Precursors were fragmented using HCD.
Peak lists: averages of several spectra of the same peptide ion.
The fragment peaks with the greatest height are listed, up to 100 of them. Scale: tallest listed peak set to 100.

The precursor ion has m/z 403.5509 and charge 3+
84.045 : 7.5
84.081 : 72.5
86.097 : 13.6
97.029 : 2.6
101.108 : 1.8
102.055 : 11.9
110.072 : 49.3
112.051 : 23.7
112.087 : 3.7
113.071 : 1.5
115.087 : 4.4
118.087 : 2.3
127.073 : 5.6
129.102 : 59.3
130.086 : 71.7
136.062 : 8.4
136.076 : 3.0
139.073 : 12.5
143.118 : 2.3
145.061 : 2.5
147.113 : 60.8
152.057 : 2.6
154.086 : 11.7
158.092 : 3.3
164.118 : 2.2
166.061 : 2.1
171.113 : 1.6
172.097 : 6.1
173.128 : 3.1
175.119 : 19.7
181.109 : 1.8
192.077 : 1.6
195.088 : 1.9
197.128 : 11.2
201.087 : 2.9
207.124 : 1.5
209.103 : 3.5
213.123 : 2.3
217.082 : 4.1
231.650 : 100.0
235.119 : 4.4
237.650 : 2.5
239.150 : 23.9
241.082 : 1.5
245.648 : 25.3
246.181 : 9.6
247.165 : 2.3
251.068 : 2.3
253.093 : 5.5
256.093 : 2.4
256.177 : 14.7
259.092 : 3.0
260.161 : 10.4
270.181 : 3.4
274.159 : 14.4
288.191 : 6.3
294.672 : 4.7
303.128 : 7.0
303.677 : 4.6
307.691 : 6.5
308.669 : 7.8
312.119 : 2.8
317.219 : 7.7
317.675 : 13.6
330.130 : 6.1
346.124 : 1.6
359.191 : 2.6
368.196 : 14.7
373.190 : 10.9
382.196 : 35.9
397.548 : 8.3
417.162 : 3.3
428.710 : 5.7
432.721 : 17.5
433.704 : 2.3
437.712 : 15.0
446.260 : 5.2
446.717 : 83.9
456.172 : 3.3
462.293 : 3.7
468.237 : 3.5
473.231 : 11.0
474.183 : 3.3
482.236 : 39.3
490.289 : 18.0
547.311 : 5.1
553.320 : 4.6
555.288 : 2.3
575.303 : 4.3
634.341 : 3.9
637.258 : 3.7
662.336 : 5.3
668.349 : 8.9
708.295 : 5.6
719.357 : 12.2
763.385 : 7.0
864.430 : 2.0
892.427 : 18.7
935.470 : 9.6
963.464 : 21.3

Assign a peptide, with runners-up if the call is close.
VRPHGSEEAVK
Estimated probability: 0.99
Other possibilities: nothing close

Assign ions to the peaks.
immonium E-H2O (84.045), immonium K-NH3 (84.081), immonium K (101.108), immonium E (102.055), immonium H (110.072), immonium R-NH3 (112.087), y1-H2O (129.102), y1-NH3 (130.086), internal-AV-CO (143.118), internal-GS (145.061), y1 (147.113), internal-AV (171.113), internal-HG (195.088), internal-EA (201.087), internal-PH-CO (207.124), internal-SE (217.082), internal-PH (235.119), b2-NH3 (239.150), internal-EE-H2O (241.082), b4^2+ (245.648), y2 (246.181), b2 (256.177), internal-EE (259.092), b5^2+ (274.159), b6-H2O^2+ (308.669), internal-EEA-H2O (312.119), y3 (317.219), b6^2+ (317.675), internal-EEA (330.130), internal-SEE (346.124), b7-H2O^2+ (373.190), b7^2+ (382.196), p-H2O^3+ (397.548), internal-SEEA (417.162), y8^2+ (428.710), b8-H2O^2+ (437.712), y4 (446.260), b8^2+ (446.717), a4 (462.293), y9-H2O^2+ (468.237), b9-H2O^2+ (473.231), b9^2+ (482.236), b4 (490.289), b5 (547.311), y10^2+ (555.288), y5 (575.303), b6 (634.341), internal-PHGSEE (637.258), y6 (662.336), y7 (719.357), b7 (763.385), a8 (864.430), b8 (892.427), a9 (935.470), b9 (963.464)

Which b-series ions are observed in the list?
b2, b4, b5, b6, b7, b8 and b9.

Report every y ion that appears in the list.
y1, y2, y3, y4, y5, y6, y7, y8 and y10.

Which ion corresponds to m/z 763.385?
The peak at m/z 763.385 comes from b7, that is, the first 7 residues (VRPHGSE), charge 1+.